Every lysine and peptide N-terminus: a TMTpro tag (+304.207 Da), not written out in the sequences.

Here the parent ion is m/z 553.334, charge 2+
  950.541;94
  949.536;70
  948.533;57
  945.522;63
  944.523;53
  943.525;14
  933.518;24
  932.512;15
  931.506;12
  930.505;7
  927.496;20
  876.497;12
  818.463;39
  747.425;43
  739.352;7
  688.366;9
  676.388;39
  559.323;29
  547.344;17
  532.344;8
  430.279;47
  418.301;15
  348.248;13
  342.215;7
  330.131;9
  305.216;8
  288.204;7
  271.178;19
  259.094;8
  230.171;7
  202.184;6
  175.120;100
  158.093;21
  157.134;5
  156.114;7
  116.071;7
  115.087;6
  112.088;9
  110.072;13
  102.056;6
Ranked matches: {"LEEAALR": "99%"}
Mods: only the fixed ones
Calculated mass: 1104.6464 Da
Bonds covered: 6 of 6
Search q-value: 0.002
Taxon: Mus musculus
Precursor neutral mass: 1104.653 Da
Residues the ladder does not order: none
Ion assignments:
imm. E 102.056
imm. R-NH3 112.088
y1-NH3 158.093
y1 175.120
internal-EE 259.094
y2-NH3 271.178
y2 288.204
cleaved tag 305.216
internal-EEA 330.131
y3-NH3 342.215
b1 418.301
y4 430.279
b2 547.344
y5 559.323
b3 676.388
y6 688.366
b4 747.425
b5 818.463

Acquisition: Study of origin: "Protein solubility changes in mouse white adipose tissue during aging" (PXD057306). The sample under study is from Mus musculus. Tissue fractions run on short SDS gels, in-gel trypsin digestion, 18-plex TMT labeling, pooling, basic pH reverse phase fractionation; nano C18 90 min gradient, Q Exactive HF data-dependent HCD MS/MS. The sample: run type: fraction series; material: white adipose tissue; fraction: basic pH reverse phase fraction 19. The digestion used trypsin. Spectra were recorded on Q Exactive HF using HCD fragmentation.